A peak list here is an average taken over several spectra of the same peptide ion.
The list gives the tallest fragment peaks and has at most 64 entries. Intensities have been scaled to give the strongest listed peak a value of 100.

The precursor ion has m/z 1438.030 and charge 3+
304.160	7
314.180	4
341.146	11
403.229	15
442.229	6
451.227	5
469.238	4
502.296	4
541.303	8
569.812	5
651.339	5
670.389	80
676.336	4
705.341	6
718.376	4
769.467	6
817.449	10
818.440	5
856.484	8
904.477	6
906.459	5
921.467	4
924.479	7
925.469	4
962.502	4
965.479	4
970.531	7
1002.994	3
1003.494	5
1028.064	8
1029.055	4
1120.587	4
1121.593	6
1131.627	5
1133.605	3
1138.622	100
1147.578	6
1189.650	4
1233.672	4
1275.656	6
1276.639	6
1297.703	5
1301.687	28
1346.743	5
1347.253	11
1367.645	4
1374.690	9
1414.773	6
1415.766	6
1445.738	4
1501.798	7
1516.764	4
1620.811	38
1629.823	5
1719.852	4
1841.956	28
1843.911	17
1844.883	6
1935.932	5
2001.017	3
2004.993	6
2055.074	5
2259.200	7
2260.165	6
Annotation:
* 304.160 = y2 +ER
* 403.229 = y3 +V
* 502.296 = y4 +V
* 670.389 = y6 +PA
* 769.467 = y7 +V
* 856.484 = y8 +S
* 970.531 = y9 +N
* 1138.622 = y11 +PA
* 569.812 = y11++
* 1301.687 = y12 +Y
* 651.339 = y12++
* 1414.773 = y13 +L
* 1501.798 = y14 +S
* 1629.823 = y15 +Q
* 1841.956 = y17 +PD
* 921.467 = y17++
* 2004.993 = y18 +Y
* 1002.994 = y18++
* 1935.932 = y36++
* 442.229 = b5
* 541.303 = b6 +V
* 817.449 = b8 +YL
* 904.477 = b9 +S
* 1147.578 = b11 +GW
* 1276.639 = b12 +Q[+0.9840]
* 1120.587 = y11-H2O
* 1121.593 = y11-NH3
* 341.146 = PDQ internal
* 469.238 = PANSV internal
* 818.440 = b8 M+1
* 1003.494 = y18++ M+1
* 1415.766 = y13 M+1
Shortlist: {"AGIEAVYLSGWQ[+0.9840]VAADAN[+0.9840]LAASM[+15.9949]YPDQSLYPANSVPAVVER": 0.90, "AGIEAVYLSGWQVAADAN[+0.9840]LAASM[+15.9949]YPDQ[+0.9840]SLYPANSVPAVVER": 0.10}
Modified residues: deamidation on Q12, deamidation on N18 and oxidation on M23 | Formula: C192H291N47O64S | Intensity explained: 66% | Protein: Isocitrate lyase (aceA, P0A9G6) | Organism: Escherichia coli

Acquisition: Sample origin: Escherichia coli. Precursor fragmentation: HCD.